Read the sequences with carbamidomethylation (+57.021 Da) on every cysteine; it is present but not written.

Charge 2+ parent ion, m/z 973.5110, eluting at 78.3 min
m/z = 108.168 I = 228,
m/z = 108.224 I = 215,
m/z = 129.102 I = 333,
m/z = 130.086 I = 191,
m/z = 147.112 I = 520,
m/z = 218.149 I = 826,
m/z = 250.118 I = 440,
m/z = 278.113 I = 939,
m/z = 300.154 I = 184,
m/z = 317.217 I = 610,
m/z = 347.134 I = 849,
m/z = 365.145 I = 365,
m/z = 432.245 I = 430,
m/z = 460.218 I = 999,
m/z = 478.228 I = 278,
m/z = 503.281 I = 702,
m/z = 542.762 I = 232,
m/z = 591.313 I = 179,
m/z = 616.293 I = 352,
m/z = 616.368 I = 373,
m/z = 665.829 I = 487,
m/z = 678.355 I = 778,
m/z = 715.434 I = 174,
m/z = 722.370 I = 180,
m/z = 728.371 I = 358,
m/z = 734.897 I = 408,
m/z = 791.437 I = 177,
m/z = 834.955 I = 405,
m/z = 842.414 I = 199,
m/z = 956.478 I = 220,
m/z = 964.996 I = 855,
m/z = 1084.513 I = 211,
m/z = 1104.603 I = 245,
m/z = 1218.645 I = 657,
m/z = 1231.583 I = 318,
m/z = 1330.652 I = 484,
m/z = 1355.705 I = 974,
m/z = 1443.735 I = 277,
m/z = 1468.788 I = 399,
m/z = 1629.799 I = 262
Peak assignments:
b(4)-H2O	460.22
y(12)	1355.71
b(2)	278.11
precursor-NH3 2+	965.00
b(3)-H2O	347.13
y(2)	218.15
y(12) 2+	678.36
y(5)	503.28
y(11)	1218.65
y(3)	317.22
y(1)	147.11
b(11) 2+	665.83
b(11)	1330.65
a(2)	250.12
y(4)	432.25
y(13) 2+	734.90
y(15) 2+	834.96
y(13)	1468.79
y(6)	616.37
b(3)	365.15
b(6)	728.37
b(10) 2+	616.29
y(1)-H2O	129.10
b(10)	1231.58
b(4)	478.23
b(12)	1443.74
b(14)	1629.80
y(10)	1104.60
b(9) 2+	542.76
b(9)	1084.51
b(7)	842.41
y(1)-NH3	130.09
internal-IAD	300.15
b(12) 2+	722.37
b(5)	591.31
y(14) 2+	791.44
y(7)	715.43
Proposed peptide: NYSIIHNNQFVIADVAK
Probability: 0.99
Other contenders: nothing close
PTMs: none
Chemical formula: C88H136N24O26
Calculated monoisotopic mass: 1945.0058 Da
Precursor error: +0.9 ppm
Explained intensity: 96%
Precursor neutral mass: 1945.007 Da
Residues whose order the peaks leave open: N1-Y2, N8-Q9

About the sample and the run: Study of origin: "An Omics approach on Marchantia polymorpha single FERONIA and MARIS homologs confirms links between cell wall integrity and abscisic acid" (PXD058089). The biological material was derived from Marchantia polymorpha. Experimental condition: run type: fraction series; material: thallus with rhizoids; pooled conditions: Tak-1, Tak-2, Mpfer-1, Mpmri-1; extract: strong cation exchange fractionation; fraction: SCX fraction 8. Proteolytic enzyme: trypsin. Instrument and fragmentation method: Q Exactive Plus, HCD.